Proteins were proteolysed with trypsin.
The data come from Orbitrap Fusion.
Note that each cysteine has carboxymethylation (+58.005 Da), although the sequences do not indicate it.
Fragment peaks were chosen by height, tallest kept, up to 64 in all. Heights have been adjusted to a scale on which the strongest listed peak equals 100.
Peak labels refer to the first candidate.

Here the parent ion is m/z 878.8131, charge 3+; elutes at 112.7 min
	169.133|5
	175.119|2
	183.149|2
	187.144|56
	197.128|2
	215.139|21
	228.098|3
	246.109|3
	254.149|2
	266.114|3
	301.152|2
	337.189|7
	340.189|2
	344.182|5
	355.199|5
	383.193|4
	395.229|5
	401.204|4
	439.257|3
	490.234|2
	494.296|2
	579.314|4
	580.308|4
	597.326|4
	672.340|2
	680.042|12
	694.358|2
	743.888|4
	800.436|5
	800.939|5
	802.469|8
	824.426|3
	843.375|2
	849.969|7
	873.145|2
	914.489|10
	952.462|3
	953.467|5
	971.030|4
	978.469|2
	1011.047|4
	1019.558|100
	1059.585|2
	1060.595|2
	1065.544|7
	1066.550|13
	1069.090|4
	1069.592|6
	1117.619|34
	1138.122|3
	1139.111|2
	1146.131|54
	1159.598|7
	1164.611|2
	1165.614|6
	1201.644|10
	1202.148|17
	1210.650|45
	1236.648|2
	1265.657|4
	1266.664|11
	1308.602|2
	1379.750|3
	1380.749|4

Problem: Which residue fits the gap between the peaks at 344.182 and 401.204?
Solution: The difference is 57.022, which corresponds to glycine (G), residue mass 57.021.

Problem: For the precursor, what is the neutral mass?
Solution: 2633.417 Da, i.e. (m/z − 1.00728) × 3.

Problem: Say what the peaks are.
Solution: {"175.119": "y1", "187.144": "a2", "197.128": "b2-18", "215.139": "b2", "254.149": "internal-GPV", "340.189": "internal-PLE", "344.182": "b3", "383.193": "b4-18", "401.204": "b4", "439.257": "internal-VPLE", "579.314": "b6-18", "580.308": "y9^2", "597.326": "b6", "694.358": "y11^2", "743.888": "y12^2", "800.436": "y13^2", "800.939": "y13^2 M+1", "802.469": "y6", "849.969": "y14^2", "873.145": "parent-17^3", "914.489": "y15^2", "971.030": "y16^2", "1011.047": "y17-17^2", "1019.558": "y17^2", "1069.090": "y18^2", "1069.592": "y18^2 M+1", "1117.619": "y19^2", "1146.131": "y20^2", "1159.598": "y9", "1201.644": "y21-18^2", "1202.148": "y21-17^2", "1210.650": "y21^2"}

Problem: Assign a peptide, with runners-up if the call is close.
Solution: TLEGPVPLEVIVIDQNDNRPIFR
Estimated probability: 0.99

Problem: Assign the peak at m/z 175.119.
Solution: The identity of the m/z 175.119 peak is y1: the last residue (R), charge 1+.

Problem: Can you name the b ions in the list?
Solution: b2, b3, b4 and b6.

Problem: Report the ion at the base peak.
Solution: Identity of m/z 1019.558: y17^2 - the last 17 residues (PLEVIVIDQNDNRPIFR), charge 2+.

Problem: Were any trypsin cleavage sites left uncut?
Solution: No.